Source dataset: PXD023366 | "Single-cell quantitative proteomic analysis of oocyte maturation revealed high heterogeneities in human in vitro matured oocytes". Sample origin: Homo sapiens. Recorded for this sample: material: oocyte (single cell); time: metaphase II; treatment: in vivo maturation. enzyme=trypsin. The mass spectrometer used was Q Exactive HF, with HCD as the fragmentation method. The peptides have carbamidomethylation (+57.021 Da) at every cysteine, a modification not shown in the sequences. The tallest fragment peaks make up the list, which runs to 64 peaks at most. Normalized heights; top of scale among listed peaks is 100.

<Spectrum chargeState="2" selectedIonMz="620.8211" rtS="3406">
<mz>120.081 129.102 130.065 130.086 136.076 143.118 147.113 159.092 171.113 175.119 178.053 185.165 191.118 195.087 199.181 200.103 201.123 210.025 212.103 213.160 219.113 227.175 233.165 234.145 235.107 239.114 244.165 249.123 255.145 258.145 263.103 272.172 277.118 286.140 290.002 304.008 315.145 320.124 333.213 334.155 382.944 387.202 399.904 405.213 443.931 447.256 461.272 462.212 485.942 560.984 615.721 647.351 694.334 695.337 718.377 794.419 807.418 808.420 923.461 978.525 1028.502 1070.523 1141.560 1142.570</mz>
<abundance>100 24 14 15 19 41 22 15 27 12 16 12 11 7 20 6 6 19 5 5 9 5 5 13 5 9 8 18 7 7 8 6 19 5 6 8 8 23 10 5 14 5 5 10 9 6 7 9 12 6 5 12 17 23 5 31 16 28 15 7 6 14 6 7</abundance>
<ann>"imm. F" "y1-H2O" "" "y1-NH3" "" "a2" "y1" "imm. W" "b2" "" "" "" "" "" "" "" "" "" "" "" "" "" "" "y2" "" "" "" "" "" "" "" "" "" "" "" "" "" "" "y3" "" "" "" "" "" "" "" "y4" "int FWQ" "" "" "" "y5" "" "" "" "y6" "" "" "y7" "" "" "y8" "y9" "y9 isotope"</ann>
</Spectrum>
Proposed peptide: VAFEFWQVSK, 99%
Modified residues: none
Calculated mass: 1239.6288 Da
Error: -0.9 ppm
Share of listed intensity explained: 43%
Backbone bonds with an ion: 9 of 9
Precursor neutral mass: 1239.628 Da
Residues the ladder does not order: none